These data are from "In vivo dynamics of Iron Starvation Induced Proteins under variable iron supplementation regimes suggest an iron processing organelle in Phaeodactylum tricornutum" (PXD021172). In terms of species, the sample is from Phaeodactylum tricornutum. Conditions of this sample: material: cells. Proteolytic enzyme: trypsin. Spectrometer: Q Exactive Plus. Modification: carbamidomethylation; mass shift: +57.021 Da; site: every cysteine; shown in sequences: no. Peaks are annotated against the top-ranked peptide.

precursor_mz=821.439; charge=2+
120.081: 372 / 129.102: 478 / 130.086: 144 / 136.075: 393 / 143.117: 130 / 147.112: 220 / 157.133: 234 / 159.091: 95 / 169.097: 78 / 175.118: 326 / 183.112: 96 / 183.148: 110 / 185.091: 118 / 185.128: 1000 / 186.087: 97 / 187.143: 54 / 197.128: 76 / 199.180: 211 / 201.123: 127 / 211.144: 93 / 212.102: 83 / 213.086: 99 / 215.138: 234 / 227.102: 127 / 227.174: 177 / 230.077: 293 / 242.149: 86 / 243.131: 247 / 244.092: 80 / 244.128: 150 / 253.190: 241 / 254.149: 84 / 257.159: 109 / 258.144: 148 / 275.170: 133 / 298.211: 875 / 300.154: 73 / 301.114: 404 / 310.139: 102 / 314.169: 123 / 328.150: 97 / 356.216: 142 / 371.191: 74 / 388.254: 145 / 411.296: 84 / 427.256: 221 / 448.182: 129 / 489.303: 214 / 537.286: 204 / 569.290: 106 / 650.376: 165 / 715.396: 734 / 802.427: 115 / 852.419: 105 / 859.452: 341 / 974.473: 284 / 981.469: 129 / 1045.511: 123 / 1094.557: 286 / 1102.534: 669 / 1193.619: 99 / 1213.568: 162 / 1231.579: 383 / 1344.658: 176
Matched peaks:
mz,ion
147.112,y(1) +K
275.170,y(2) +Q
388.254,y(3) +L
489.303,y(4) +T
715.396,y(6) +PE
802.427,y(7) +S
859.452,y(8) +G
974.473,y(9) +D
1045.511,y(10) +A
1102.534,y(11) +G
1231.579,y(12) +E
1344.658,y(13) +L
185.128,b(2) +IA
298.211,b(3) +I
411.296,b(4) +L
129.102,y(1)-H2O
130.086,y(1)-NH3
257.159,y(2)-H2O
258.144,y(2)-NH3
1213.568,y(12)-H2O
157.133,a(2)
185.091,int SP
187.143,int TL-CO
197.128,int TL-H2O
199.180,int IL-CO
215.138,int TL
227.102,int PE
227.174,int IL
242.149,int LQ
243.131,int LE
244.092,int GAD
300.154,int LEG
301.114,int GADG
310.139,int PET-H2O
328.150,int PET
356.216,int ILE
371.191,int LEGA
427.256,int AILE
569.290,int PETLQ
Best candidate: IAILEGADGSPETLQK, secure
PTMs: none | Calculated monoisotopic mass: 1640.8621 Da | Share of listed intensity explained: 70% | Bonds covered: 13 of 15 | Source protein: Regulatory proteasome non-atpase subunit 12 (RPN12, B7FZY2) | Residues: 31-46 | Residues whose order the peaks leave open: I1-A2, P11-E12